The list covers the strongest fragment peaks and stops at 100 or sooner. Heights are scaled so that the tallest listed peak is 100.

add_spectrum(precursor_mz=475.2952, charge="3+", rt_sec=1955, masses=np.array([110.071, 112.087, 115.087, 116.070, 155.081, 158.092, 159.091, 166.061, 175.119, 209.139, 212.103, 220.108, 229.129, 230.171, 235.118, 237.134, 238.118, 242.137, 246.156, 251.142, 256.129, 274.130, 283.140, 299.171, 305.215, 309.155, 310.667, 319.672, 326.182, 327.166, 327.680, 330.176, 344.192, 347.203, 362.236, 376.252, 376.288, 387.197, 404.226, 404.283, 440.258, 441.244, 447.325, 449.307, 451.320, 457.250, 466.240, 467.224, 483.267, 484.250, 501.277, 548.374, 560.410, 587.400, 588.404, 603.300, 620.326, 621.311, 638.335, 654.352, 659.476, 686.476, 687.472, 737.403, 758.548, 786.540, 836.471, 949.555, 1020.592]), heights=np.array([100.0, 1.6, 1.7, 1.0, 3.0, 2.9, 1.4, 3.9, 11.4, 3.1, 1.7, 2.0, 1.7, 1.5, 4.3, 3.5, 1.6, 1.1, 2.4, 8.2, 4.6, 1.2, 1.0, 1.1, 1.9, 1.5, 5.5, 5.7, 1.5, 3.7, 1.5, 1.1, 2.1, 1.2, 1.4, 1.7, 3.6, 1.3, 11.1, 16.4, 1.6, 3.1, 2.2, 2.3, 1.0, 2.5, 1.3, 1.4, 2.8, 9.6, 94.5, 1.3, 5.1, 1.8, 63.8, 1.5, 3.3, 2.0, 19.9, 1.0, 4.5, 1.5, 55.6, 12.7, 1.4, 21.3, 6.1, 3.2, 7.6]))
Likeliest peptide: (+304.21)-VALVVHPGTAR [near certain, 99%]
Mods: a TMTpro tag on the N-terminus | Precursor mass error: +0.4 ppm | Intensity explained: 92% | Cleavages seen: 10 of 10 | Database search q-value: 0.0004 | Protein match: Syntaxin-4 (STX4, Q12846) | Position in protein: 23-33 | Species: Homo sapiens | Precursor neutral mass: 1422.864 Da | Order taken from the database: none
Annotated peaks:
mz,ion
110.071,imm. H
112.087,imm. R-NH3
155.081,internal-PG
158.092,y1-NH3
175.119,y1
209.139,internal-VH-CO
229.129,y2-NH3
235.118,internal-HP
237.134,internal-VH
238.118,internal-PGT-H2O
242.137,y5-H2O^2
246.156,y2
251.142,y5^2
256.129,internal-PGT
305.215,tag ion
310.667,y6-H2O^2
319.672,y6^2
327.166,internal-PGTA
330.176,y3-NH3
347.203,y3
376.288,a1
387.197,y4-NH3
404.226,y4
404.283,b1
447.325,a2
483.267,y5-H2O
484.250,y5-NH3
501.277,y5
560.410,a3
588.404,b3
620.326,y6-H2O
621.311,y6-NH3
638.335,y6
659.476,a4
687.472,b4
737.403,y7
758.548,a5
786.540,b5
836.471,y8
949.555,y9
1020.592,y10

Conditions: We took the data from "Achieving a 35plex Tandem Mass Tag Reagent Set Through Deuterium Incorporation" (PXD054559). The material is from Homo sapiens. Conditions of this sample: material: cells. Digestion was done with trypsin. Ion dissociation was performed by HCD.